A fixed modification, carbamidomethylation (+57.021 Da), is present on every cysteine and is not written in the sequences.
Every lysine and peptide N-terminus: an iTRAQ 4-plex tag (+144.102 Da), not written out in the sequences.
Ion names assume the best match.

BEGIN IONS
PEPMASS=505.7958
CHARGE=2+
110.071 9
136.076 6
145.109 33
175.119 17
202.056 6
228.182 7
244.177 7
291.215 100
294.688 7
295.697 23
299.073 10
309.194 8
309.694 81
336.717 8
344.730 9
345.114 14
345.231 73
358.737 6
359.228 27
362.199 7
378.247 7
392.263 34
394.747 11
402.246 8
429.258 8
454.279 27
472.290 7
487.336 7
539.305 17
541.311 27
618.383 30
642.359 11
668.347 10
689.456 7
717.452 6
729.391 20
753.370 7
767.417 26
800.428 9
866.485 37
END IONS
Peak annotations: y1 175.119, y3 402.246, y4 539.305, y5 668.347, y6 767.417, b1 244.177, b3 472.290, b5(2+) 362.199, b3-18 454.279, H immonium 110.071, intact tag 145.109
Call: VVEHNIR [99%]
Molecular formula: C41[13C]3H75N14[15N]O12
Monoisotopic mass: 1009.5791 Da
Backbone bonds with an ion: 6 of 6
Taxon: Mus musculus
Stretches of unproven order: none

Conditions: Source species: Mus musculus. Experimental condition: material: sperm; itraq mix: Cmtm4 knockout and wild type. Enzyme used for proteolysis: trypsin. The peptides were measured on Q Exactive.